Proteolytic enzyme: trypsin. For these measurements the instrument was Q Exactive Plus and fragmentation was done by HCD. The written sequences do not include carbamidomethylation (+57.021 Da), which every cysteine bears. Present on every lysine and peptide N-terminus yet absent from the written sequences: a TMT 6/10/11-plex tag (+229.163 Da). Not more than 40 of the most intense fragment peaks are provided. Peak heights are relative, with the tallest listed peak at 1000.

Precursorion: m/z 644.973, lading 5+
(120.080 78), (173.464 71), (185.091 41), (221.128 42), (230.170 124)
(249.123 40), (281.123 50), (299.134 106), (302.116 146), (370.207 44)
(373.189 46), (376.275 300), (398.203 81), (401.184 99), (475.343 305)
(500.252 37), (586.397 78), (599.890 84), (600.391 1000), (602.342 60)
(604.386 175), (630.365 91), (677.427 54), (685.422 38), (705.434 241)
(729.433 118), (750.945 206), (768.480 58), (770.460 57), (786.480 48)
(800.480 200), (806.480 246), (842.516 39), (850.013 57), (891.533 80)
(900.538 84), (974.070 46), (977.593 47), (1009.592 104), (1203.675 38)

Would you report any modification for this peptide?
Yes - oxidation on M10.

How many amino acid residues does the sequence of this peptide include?
The peptide has 24 residues.

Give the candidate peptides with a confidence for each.
  IETGVLKPGM(ox)VVTFAPSNVTTEVK, 98%

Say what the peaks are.
376.275 y1; 475.343 y2; 604.386 y3; 705.434 y4; 806.480 y5; 1203.675 y9; 602.342 y9 2+; 630.365 b4; 729.433 b5; 842.516 b6; 600.391 b7 2+; 677.427 b9 2+; 750.945 b10 2+; 800.480 b11 2+; 850.013 b12 2+; 900.538 b13 2+; 974.070 b14 2+; 1009.592 b15 2+; 891.533 b13-H2O 2+; 185.091 int(PS); 221.128 int(TF-CO); 249.123 int(TF); 281.123 int(PSN-H2O); 299.134 int(PSN); 302.116 int(PGM(ox)); 398.203 int(PSNV); 401.184 int(PGM(ox)V); 500.252 int(PGM(ox)VV); 120.080 imm F; 230.170 cleaved tag

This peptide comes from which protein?
Elongation factor 1-alpha (CTHT_0012210, G0S136, Chaetomium thermophilum), residues 266 to 289.